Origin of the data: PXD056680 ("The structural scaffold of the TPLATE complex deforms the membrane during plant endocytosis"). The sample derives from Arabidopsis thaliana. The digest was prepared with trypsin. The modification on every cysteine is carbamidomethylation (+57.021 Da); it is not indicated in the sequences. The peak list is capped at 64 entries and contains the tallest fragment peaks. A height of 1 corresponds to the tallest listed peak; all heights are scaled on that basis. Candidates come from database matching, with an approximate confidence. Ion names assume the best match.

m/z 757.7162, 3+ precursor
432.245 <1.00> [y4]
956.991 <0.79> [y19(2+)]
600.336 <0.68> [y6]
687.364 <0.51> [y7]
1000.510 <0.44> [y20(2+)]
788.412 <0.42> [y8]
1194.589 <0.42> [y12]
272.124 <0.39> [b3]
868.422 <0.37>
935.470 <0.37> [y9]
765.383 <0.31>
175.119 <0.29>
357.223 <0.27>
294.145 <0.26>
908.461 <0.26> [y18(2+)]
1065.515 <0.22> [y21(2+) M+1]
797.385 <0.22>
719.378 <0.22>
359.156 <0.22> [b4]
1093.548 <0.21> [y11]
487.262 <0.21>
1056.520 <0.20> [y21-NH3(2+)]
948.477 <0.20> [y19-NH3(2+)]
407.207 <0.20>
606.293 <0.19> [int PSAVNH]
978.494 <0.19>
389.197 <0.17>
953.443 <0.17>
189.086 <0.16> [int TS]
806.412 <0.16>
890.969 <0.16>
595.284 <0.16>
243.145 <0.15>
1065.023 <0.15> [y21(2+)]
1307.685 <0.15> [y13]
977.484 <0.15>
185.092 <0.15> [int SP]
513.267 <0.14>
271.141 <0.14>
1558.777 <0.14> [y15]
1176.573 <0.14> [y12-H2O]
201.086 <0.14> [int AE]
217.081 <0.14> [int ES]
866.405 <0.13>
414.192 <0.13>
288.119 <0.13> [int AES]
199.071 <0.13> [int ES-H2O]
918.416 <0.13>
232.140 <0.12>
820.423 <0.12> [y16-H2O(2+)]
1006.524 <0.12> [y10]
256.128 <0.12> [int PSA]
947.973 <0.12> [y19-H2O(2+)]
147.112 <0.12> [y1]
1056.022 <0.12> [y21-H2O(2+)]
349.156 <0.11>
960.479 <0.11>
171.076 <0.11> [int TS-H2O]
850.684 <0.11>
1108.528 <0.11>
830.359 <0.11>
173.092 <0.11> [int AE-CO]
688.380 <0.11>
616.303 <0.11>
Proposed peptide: AAESPSAVNHLTSAFTSPAPSTK (high, 99%)
Modified residues: none | Monoisotopic mass: 2270.1179 Da | Precursor error: +3.9 ppm | Backbone bonds with an ion: 15 of 22 | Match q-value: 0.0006 | Precursor neutral mass: 2270.127 Da | Cleavage: one end was not made by the enzyme | Order not fixed by the main ion series: S6-V8, N9-H10, P18-A19, P20-T22